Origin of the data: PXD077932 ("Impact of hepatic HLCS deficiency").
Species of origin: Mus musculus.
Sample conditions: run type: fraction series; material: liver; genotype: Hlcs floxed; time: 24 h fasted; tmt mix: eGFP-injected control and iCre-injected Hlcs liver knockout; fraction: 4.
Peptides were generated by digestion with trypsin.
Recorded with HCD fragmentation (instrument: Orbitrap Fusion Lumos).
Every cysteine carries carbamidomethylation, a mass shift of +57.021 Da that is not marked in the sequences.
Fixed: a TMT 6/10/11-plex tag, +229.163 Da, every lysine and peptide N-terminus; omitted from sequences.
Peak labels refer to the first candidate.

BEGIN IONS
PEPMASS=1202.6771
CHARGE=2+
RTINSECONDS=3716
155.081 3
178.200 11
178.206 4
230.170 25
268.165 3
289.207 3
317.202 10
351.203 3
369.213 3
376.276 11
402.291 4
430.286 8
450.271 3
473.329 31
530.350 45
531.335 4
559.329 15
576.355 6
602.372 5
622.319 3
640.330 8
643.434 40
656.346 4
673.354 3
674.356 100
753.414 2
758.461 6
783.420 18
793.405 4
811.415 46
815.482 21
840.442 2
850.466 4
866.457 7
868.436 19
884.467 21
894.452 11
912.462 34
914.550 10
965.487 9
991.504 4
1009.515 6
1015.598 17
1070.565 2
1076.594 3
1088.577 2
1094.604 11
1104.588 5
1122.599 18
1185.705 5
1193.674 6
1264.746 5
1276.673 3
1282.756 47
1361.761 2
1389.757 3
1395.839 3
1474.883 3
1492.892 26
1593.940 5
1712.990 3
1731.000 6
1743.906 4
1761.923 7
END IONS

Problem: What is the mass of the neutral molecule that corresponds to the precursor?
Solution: By the relation M = (m/z − 1.00728) × 2, M is 2403.340 Da.

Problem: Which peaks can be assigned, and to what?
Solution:
376.276	y1 +K
473.329	y2 +P
530.350	y3 +G
643.434	y4 +I
758.461	y5 +D
815.482	y6 +G
914.550	y7 +V
1015.598	y8 +T
1185.705	y10 +GI
1282.756	y11 +P
1395.839	y12 +L
1492.892	y13 +P
1593.940	y14 +T
1731.000	y15 +H
317.202	b1 +S
430.286	b2 +L
559.329	b3 +E
674.356	b4 +D
811.415	b5 +H
912.462	b6 +T
1009.515	b7 +P
1122.599	b8 +L
1276.673	b10 +PG
1389.757	b11 +I
1761.923	b15
1264.746	y11-H2O
1474.883	y13-H2O
1712.990	y15-H2O
656.346	b4-H2O
793.405	b5-H2O
894.452	b6-H2O
991.504	b7-H2O
1104.588	b8-H2O
1743.906	b15-H2O
289.207	a1
402.291	a2
531.335	a3
783.420	a5
884.467	a6
1094.604	a8
1361.761	a11
1193.674	precursor-H2O++
155.081	internal-PG
268.165	internal-LPG
369.213	internal-PGIT
230.170	cleaved tag

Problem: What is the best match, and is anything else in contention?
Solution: SLEDHTPLPGITVGDIGPK (0.99)

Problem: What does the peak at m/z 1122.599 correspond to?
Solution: m/z 1122.599 represents b8, namely the first 8 residues (SLEDHTPL), charge 1+.

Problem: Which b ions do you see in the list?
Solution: b1, b2, b3, b4, b5, b6, b7, b8, b10, b11 and b15.